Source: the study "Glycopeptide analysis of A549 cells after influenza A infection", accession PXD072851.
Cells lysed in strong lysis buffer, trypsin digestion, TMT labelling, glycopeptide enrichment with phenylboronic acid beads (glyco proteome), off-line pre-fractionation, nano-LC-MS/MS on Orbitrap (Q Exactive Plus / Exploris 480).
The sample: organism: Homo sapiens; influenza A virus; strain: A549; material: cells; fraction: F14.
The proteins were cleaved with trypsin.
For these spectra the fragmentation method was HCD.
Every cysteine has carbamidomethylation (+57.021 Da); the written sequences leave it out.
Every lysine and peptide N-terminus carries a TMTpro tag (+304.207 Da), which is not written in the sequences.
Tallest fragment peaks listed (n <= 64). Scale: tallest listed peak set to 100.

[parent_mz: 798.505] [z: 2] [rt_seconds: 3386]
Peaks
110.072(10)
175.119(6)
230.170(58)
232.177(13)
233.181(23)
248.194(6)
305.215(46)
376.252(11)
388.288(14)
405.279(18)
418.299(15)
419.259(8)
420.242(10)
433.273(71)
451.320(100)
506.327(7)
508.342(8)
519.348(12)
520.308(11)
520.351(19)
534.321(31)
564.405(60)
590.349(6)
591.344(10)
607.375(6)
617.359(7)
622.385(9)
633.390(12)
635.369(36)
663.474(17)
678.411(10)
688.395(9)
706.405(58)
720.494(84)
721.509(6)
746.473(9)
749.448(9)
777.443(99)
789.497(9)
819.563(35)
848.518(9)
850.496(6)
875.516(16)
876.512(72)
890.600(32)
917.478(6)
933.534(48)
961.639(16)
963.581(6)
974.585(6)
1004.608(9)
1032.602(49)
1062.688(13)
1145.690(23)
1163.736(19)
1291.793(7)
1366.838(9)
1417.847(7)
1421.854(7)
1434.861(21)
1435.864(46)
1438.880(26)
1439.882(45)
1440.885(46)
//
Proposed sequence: QTTAAVGVLK, secure, 99%
Calculated mass: 1594.9903 Da
Intensity explained: 66%
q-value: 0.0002
From protein: Lysine-specific demethylase RSBN1L (RSBN1L, Q6PCB5)
Protein positions: 582-591
Species: Homo sapiens
Fragment assignments: tag ion at 305.215 | a1 at 405.279 | b1 at 433.273 | y1 at 451.320 | a2 at 506.327 | b2 at 534.321 | y2 at 564.405 | a3 at 607.375 | b3-H2O at 617.359 | b3 at 635.369 | y3 at 663.474 | a4 at 678.411 | b4-H2O at 688.395 | b4 at 706.405 | y4 at 720.494 | a5 at 749.448 | b5 at 777.443 | p-H2O 2+ at 789.497 | y5 at 819.563 | a6 at 848.518 | b6 at 876.512 | y6 at 890.600 | b7 at 933.534 | y7 at 961.639 | a8 at 1004.608 | b8 at 1032.602 | y8 at 1062.688 | b9 at 1145.690 | y9 at 1163.736